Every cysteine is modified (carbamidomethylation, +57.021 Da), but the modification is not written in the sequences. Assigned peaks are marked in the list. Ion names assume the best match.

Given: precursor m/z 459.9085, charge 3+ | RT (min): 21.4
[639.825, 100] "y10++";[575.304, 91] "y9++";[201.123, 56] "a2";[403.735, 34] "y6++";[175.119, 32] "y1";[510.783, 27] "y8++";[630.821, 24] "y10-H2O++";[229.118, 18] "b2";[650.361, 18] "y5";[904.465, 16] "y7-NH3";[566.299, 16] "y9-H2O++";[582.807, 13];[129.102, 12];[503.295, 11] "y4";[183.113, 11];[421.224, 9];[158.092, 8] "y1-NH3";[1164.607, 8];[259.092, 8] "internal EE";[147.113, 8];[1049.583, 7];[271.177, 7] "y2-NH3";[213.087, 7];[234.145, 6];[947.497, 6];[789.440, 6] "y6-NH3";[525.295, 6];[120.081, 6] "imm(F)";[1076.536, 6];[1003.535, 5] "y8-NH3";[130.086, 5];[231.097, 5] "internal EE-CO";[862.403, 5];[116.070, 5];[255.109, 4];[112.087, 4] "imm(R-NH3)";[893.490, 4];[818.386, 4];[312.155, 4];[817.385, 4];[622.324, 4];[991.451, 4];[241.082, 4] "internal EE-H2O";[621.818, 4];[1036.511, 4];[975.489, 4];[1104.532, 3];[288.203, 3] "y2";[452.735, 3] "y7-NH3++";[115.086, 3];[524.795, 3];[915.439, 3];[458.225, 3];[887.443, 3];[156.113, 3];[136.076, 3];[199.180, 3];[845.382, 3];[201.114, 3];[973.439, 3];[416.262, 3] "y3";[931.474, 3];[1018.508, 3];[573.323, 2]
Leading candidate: VEEVDRFSQLR (99%)
Formula: C59H96N18O20
Calculated mass: 1376.7048 Da
Precursor error: -0.8 ppm
Backbone bonds with an ion: 9 of 10
Observed mass: 1376.704 Da
Residues the ladder does not order: V4-D5

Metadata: Proteins were proteolysed with trypsin. Data acquired on Q Exactive.